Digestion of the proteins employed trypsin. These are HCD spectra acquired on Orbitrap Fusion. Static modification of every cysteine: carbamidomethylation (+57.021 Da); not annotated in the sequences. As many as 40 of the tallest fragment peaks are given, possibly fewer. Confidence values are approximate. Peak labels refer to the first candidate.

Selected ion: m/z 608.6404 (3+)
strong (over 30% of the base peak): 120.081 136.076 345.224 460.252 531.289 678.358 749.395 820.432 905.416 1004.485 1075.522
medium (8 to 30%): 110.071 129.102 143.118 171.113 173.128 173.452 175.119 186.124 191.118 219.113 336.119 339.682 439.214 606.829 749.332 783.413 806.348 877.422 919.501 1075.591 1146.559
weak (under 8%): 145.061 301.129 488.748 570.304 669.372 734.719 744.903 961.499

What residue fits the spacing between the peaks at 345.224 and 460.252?
Gap: 115.028 | Match: aspartate (D) | Residue mass: 115.027

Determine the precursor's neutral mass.
Multiplying (m/z − 1.00728) by 3 gives a neutral mass of 1822.899 Da.

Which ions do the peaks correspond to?
175.119 [y1], 345.224 [y3], 460.252 [y4], 531.289 [y5], 678.358 [y6], 339.682 [y6++], 749.395 [y7], 820.432 [y8], 919.501 [y9], 1075.591 [y11], 606.829 [y12++], 744.903 [y14++], 336.119 [b3], 749.332 [b6], 806.348 [b7], 905.416 [b8], 1004.485 [b9], 1075.522 [b10], 1146.559 [b11], 145.061 [a2], 877.422 [a8], 143.118 [internal VA-CO], 171.113 [internal VA], 191.118 [internal AF-CO], 219.113 [internal AF], 301.129 [internal YH], 110.071 [Imm-H], 120.081 [Imm-F], 136.076 [Imm-Y]

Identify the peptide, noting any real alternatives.
N[Deamidated]GYLYHGVVAAFADGLR (confidence 95%)